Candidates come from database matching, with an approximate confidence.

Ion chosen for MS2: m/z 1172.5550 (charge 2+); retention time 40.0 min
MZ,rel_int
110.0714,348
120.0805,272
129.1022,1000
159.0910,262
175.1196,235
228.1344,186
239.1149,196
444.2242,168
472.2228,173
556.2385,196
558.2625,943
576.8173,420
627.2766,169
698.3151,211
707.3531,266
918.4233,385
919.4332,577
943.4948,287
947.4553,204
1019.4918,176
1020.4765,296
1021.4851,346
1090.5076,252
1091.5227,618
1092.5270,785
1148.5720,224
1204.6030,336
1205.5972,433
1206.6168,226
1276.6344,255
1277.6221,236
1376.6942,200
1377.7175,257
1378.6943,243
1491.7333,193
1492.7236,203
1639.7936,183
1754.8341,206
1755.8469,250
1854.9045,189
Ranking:
1. LDTPLDLSADEGMSDLIPGDNR | tentative
Labelled peaks: 558.2625 is y5, 175.1196 is y1

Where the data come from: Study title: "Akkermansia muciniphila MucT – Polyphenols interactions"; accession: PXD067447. The sample analysed here came from Akkermansia muciniphila ATCC BAA-835. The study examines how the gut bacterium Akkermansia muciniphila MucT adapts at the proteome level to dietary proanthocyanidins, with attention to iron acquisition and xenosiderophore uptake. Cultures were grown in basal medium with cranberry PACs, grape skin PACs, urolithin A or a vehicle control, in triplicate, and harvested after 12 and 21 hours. Recorded for this sample: strain: MucT (ATCC BAA-835); material: cells; medium: basal medium; treatment: vehicle control; time: 21 h. Proteins were proteolysed with trypsin. Which instrument and fragmentation? Orbitrap Exploris 480 and HCD.